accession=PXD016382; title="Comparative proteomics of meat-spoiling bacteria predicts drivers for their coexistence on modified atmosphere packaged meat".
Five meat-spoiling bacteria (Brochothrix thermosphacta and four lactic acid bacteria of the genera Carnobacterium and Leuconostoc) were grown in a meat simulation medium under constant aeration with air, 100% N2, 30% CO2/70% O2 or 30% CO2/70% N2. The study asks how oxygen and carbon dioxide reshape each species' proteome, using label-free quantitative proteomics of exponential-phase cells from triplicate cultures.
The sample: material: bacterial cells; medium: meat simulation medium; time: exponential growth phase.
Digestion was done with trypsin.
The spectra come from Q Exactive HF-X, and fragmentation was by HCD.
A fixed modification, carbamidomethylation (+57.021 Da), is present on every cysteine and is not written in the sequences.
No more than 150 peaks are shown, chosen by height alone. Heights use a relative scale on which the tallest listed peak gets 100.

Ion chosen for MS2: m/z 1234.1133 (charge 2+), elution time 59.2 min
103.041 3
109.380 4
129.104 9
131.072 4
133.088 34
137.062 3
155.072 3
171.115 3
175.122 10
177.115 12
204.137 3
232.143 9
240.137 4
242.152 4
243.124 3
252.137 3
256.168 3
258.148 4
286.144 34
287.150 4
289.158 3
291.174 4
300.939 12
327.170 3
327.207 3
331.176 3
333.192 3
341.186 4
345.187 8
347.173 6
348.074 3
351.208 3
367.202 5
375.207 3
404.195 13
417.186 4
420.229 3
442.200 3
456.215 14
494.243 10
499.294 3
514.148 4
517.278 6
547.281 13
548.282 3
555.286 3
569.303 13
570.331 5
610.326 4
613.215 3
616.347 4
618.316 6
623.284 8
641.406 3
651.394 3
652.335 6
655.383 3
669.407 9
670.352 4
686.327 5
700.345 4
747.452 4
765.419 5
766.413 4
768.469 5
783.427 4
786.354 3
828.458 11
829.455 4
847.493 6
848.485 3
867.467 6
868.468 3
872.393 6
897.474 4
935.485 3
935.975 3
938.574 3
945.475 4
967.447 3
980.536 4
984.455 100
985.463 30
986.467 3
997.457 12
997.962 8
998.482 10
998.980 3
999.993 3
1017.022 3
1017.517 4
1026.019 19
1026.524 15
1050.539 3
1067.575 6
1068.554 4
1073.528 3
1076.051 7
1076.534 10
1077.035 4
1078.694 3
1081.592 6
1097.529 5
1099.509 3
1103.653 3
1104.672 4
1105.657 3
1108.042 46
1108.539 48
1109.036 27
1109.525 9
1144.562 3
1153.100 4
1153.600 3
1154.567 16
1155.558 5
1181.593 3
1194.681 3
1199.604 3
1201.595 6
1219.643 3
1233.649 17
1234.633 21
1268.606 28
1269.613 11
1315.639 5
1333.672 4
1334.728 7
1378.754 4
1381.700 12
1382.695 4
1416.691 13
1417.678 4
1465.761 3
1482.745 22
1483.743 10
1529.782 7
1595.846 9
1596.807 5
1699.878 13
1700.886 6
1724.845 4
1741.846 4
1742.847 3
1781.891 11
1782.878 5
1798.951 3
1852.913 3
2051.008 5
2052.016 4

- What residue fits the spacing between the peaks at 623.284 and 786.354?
  The gap amounts to 163.070; the matching residue is tyrosine (Y) at residue mass 163.063.

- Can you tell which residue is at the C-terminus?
  Arginine, symbol R.

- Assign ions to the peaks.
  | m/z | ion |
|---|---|
| 175.12 | y1 +R |
| 347.17 | y3 +GD |
| 494.24 | y4 +F |
| 623.28 | y5 +E |
| 786.35 | y6 +Y |
| 984.46 | y8 +PT |
| 1097.53 | y9 +I |
| 1154.57 | y10 +G |
| 1268.61 | y11 +N |
| 1381.70 | y12 +I |
| 1482.75 | y13 +T |
| 1595.85 | y14 +I |
| 1781.89 | y16 +GE |
| 1852.91 | y17 +A |
| 2051.01 | y19 +PT |
| 1026.02 | y19^2+ |
| 286.14 | b3 +GDL |
| 417.19 | b4 +M |
| 686.33 | b7 +PTA |
| 872.39 | b9 +GE |
| 1199.60 | b12 +ITI |
| 1017.02 | y19-H2O^2+ |
| 1181.59 | b12-H2O |
| 1465.76 | b15-H2O |
| 258.15 | a3 |
| 327.17 | internal-PTAG |
| 456.22 | internal-PTAGE |
| 569.30 | internal-PTAGEI |
| 287.15 | b3 isotope |
| 985.46 | y8 isotope |
| 986.47 | y8 2nd isotope |
| 1017.52 | y19-H2O^2+ isotope |
| 1026.52 | y19^2+ isotope |
| 1269.61 | y11 isotope |
| 1382.70 | y12 isotope |
| 1483.74 | y13 isotope |
| 2052.02 | y19 isotope |

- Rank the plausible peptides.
  GDLMPTAGEITINGIPTYEFGDR
Assignment confidence: 99%
Lower-ranked matches: none close

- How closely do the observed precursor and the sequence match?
  m/z calculated: 1234.0941. Resulting error: +15.5 ppm.

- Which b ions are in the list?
  b3, b4, b7, b9 and b12.